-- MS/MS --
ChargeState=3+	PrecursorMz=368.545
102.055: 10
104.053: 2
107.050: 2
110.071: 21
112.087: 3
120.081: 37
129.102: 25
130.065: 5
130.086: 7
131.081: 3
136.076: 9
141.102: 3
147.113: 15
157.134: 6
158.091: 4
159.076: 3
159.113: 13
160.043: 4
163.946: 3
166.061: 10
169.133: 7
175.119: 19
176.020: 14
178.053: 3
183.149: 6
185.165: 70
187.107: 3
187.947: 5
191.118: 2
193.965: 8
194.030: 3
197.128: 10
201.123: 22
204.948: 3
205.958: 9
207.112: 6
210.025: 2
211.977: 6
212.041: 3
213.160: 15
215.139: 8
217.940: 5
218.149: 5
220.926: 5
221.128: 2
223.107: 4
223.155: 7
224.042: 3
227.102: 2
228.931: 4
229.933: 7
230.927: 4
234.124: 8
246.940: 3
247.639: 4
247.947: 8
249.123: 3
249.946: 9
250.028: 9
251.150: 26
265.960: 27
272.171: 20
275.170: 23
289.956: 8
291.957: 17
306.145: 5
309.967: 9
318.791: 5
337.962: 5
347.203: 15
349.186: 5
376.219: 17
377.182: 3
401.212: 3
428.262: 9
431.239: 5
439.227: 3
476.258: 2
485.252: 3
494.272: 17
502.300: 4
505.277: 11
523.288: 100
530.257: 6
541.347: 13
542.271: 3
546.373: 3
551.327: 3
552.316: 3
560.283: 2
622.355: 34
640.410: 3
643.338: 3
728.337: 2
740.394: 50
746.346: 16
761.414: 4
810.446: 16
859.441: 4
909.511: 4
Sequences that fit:
- ILHPIEEPR: 0.90
Mods: none
Chemical formula: C50H82N14O14
Bond coverage: 7 of 8
Interpreted peaks:
m/z 740.394: y6
m/z 110.071: imm(H)
m/z 272.171: y2
m/z 175.119: y1
m/z 102.055: imm(E)
m/z 530.257: y4
m/z 158.091: y1-NH3
m/z 859.441: y7-H2O
m/z 643.338: y5
m/z 401.212: y3
m/z 552.316: parent²⁺
m/z 112.087: imm(R-NH3)
m/z 439.227: y7²⁺

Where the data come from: For digestion, trypsin was used. The peak lists were processed by MaxQuant, which moves fragments of known charge to their 1+ m/z.